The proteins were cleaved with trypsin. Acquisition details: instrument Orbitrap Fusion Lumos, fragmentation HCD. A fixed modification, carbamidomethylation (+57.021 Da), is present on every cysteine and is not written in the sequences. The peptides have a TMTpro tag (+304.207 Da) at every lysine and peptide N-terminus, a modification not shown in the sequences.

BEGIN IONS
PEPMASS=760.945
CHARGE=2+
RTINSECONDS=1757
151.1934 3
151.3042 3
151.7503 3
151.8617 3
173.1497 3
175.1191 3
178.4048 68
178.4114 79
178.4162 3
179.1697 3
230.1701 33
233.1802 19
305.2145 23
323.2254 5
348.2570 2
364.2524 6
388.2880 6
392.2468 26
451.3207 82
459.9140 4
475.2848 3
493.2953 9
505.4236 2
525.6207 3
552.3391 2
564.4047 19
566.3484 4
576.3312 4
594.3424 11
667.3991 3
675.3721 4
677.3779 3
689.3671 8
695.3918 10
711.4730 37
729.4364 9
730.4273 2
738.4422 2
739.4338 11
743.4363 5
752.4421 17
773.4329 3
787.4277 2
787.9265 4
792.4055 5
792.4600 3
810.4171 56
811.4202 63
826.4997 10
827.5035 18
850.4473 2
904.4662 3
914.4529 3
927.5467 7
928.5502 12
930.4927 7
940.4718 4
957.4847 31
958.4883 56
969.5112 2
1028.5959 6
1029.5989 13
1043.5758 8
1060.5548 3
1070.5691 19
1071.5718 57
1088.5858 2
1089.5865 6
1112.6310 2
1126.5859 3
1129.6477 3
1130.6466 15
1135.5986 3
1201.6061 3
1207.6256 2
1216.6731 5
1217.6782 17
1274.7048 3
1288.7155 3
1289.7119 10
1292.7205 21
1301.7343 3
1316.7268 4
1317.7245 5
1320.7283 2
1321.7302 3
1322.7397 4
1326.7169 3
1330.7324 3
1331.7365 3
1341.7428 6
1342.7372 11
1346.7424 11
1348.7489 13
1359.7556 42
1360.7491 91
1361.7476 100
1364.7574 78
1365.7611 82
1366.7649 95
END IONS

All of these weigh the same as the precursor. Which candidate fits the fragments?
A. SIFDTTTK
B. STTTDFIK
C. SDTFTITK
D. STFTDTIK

Choice B (STTTDFIK). Matched b and y fragment ions: 5 for A, 14 for B, 5 for C and 8 for D.

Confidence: near certain
Ion assignments: y1 at 451.3207 | y2 at 564.4047 | y3 at 711.4730 | y4 at 826.4997 | y5 at 927.5467 | y6 at 1028.5959 | y7 at 1129.6477 | b1 at 392.2468 | b2 at 493.2953 | b3 at 594.3424 | b4 at 695.3918 | b5 at 810.4171 | b6 at 957.4847 | b7 at 1070.5691 | b2-H2O at 475.2848 | b3-H2O at 576.3312 | b4-H2O at 677.3779 | b5-H2O at 792.4055 | a1 at 364.2524 | a3 at 566.3484 | a4 at 667.3991 | tag ion at 305.2145